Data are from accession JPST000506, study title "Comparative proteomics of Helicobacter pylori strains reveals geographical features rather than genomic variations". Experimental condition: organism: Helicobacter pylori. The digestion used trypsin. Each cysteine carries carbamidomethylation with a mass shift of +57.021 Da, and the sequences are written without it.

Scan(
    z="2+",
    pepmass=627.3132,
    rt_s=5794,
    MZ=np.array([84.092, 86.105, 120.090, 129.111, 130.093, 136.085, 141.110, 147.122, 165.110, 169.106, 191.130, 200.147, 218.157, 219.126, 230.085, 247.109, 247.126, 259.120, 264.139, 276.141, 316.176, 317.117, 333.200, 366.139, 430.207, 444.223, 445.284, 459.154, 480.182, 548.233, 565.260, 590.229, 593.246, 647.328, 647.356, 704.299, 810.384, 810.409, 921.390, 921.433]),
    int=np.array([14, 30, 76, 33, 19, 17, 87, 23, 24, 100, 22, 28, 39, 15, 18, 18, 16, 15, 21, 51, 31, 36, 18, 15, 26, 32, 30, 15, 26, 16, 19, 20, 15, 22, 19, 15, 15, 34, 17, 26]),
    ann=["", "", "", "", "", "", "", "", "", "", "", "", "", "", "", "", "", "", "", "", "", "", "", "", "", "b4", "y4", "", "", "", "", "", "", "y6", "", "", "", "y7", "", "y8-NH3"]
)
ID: PAFQYSDNIAK
How sure: tentative, 40%